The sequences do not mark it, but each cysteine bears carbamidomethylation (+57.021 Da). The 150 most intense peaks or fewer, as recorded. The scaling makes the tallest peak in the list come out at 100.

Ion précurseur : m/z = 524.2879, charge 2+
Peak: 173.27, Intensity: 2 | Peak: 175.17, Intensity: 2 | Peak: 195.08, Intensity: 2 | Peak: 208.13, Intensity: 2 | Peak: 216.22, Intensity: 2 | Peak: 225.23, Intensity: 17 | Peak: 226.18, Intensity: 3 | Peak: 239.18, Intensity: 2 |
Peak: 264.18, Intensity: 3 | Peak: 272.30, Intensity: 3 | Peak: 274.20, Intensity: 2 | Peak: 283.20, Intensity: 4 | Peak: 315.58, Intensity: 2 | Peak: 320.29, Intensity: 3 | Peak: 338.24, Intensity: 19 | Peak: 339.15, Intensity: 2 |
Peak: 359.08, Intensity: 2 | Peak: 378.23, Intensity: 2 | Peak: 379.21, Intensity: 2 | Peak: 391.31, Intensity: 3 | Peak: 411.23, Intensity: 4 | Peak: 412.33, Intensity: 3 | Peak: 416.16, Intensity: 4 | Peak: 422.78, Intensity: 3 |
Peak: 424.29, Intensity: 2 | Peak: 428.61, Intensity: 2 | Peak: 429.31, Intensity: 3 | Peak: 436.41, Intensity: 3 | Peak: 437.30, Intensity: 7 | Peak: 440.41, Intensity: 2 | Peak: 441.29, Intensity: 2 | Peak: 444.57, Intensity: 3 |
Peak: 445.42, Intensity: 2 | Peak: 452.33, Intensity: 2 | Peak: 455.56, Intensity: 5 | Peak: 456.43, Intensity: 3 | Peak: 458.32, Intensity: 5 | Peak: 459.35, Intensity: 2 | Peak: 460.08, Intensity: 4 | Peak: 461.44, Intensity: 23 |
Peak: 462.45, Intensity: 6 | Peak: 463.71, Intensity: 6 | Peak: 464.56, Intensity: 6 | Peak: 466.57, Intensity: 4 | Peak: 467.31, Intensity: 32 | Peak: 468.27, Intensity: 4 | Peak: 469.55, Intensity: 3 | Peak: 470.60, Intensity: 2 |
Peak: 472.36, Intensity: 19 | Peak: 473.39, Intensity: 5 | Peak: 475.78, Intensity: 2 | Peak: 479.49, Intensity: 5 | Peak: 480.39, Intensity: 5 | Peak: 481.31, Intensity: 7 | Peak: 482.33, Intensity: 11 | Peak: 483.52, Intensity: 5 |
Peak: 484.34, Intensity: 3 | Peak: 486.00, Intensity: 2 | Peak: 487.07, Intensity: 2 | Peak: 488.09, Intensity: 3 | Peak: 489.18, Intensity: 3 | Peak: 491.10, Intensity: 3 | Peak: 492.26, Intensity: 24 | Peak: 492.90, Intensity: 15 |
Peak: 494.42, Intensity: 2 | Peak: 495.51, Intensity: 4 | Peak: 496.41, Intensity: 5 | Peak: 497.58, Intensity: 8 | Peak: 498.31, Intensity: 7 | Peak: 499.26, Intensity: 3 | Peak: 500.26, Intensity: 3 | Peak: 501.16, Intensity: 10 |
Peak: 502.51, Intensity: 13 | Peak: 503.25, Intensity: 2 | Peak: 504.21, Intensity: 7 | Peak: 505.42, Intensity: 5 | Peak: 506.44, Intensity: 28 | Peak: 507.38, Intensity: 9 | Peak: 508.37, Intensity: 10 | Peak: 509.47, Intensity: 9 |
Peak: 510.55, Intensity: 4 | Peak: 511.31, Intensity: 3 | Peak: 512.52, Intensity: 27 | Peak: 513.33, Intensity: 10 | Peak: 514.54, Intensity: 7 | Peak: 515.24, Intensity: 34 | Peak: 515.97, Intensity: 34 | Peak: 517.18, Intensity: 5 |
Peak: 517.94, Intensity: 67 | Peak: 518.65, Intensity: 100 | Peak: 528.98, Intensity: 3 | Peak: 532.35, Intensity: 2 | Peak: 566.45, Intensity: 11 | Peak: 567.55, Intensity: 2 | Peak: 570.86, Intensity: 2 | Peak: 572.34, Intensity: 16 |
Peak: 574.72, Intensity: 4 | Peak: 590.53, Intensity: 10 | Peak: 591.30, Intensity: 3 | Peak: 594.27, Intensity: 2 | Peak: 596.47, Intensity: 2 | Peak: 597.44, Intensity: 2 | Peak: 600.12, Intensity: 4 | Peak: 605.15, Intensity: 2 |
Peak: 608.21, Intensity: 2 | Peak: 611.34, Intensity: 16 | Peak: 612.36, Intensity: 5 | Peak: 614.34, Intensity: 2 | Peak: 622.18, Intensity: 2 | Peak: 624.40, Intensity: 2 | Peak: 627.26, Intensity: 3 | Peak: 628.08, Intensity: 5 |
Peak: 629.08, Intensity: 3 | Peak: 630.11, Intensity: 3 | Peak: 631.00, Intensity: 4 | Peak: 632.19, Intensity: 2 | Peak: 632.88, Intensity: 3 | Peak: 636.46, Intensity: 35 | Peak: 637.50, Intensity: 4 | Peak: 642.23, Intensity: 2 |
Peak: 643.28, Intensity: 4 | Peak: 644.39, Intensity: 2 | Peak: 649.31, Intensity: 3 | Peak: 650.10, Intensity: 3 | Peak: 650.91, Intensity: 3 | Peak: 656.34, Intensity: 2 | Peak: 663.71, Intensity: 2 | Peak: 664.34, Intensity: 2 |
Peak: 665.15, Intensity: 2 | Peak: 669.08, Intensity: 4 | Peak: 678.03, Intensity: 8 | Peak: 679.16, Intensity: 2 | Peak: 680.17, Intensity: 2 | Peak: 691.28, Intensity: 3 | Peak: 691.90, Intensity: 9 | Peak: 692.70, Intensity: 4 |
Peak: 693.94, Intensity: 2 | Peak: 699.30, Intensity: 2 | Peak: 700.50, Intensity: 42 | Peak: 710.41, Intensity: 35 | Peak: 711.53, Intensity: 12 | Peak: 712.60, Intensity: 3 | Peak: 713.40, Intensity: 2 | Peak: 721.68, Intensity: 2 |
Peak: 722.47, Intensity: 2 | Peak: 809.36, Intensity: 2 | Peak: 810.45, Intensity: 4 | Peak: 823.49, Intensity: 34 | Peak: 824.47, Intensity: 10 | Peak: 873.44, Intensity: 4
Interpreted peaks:
y1 +R: 175.17
y3 +HV: 411.23
y4 +A: 482.33
y5 +E: 611.34
y6 +V: 710.41
y7 +I: 823.49
b2 +SH: 225.23
b3 +I: 338.24
b4 +V: 437.30
b5 +E: 566.45
b8 +AHV: 873.44
b3-H2O: 320.29
prec-H2O^2+: 515.24
y4 isotope: 483.52
b5 isotope: 567.55
y5 isotope: 612.36
y6 isotope: 711.53
y7 isotope: 824.47
Proposed peptide: SHIVEAHVR
Conf.: 0.85
Next best: SHLVEAHVR (prob. 0.15)
Modifications: none | Molecular formula: C45H74N16O13 | Share of listed intensity explained: 20% | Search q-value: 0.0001 | Residues whose order the peaks leave open: S1-H2, H7-V8

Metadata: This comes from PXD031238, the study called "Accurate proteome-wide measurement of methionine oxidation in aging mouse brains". The analysed material came from Mus musculus. The sample: strain: C57BL/6; material: brain cortex. Digestion protease: trypsin. MS/MS on Orbitrap Fusion Lumos, fragmentation by CID. MS2 resolution: low (0.5 m/z tolerance).